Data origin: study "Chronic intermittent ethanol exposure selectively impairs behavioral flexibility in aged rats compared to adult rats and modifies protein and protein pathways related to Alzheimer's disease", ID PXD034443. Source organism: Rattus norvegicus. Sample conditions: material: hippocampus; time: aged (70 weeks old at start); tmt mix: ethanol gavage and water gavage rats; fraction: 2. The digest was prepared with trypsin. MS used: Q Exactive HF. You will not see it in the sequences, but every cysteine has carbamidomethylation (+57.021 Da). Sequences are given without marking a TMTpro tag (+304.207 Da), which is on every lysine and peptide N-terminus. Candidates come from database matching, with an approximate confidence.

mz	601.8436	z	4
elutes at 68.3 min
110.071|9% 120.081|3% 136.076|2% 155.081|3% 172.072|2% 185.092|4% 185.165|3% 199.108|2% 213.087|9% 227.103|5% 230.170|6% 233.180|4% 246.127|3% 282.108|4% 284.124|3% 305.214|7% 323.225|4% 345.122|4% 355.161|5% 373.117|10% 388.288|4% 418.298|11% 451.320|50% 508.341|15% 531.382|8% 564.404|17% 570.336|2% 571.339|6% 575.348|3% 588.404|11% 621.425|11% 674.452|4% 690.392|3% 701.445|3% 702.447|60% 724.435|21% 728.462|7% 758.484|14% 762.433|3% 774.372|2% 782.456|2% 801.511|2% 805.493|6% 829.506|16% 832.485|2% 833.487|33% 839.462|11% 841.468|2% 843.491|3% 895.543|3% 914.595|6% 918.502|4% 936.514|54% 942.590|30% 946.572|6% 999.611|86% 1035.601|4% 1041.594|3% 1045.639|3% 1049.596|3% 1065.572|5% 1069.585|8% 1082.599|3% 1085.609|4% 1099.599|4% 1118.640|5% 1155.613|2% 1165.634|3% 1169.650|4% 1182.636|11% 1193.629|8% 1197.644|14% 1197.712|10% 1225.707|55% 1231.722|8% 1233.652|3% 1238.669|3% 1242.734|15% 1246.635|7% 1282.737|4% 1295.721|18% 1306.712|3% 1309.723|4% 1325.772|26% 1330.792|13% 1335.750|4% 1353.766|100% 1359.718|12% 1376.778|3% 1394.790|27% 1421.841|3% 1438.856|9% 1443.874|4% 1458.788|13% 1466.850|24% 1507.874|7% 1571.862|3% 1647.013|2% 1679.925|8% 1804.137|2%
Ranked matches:
* LLGNMIVIM[+15.9949]M[+15.9949]GHHLGK (prob. 99%)
Intensity explained: 33%
Bond coverage: 14 of 15
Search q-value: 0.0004
Observed mass: 2403.345 Da
Residues whose order the peaks leave open: M10-G11
Annotated peaks:
H immonium 110.071
intact tag 305.214
b1 418.298
y1 451.320
y2 508.341
b2 531.382
b3 588.404
y3 621.425
a4 674.452
b4 702.447
y4 758.484
a5 805.493
b5 833.487
y5 895.543
b6 946.572
y7-CH4SO 1035.601
b7 1045.639
y7 1099.599
y8-CH4SO 1182.636
y8 1246.635
y9-CH4SO 1295.721
y9 1359.718
y10-CH4SO 1394.790
y10 1458.788
y11-CH4SO 1507.874
y11 1571.862